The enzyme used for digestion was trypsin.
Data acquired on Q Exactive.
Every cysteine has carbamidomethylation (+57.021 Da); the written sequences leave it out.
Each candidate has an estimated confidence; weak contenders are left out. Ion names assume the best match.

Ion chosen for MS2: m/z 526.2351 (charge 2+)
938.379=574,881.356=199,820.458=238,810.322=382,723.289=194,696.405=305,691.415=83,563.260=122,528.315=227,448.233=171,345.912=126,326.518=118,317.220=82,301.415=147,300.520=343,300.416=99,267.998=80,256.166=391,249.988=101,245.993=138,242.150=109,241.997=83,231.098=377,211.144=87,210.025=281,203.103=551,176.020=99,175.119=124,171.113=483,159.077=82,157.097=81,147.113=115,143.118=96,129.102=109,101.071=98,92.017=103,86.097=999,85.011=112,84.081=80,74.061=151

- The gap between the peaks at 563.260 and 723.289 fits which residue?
  The gap amounts to 160.029; the matching residue is cysteine (C) with carbamidomethylation at residue mass 160.031.

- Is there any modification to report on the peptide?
  No modification to report.

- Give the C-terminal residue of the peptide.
  The residue is arginine (R).

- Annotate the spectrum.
  y1 +R (175.119); y3 +WS (448.233); y4 +D (563.260); y5 +C (723.289); y6 +S (810.322); y7 +A (881.356); y8 +G (938.379); b2 +LG (171.113); b3 +A (242.150); a2 (143.118); internal-AS (159.077); L/I immonium (86.097)

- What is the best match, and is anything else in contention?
  LGASCDWSR
P(correct): 99%
Also possible: none

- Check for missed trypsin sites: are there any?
  None were missed.

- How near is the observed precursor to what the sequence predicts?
  Theory gives m/z 526.2349; the error is then +0.3 ppm.

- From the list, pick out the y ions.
  y1, y3, y4, y5, y6, y7 and y8.

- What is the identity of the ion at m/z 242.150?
  Assignment for m/z 242.150: b3, i.e. the first 3 residues (LGA), charge 1+.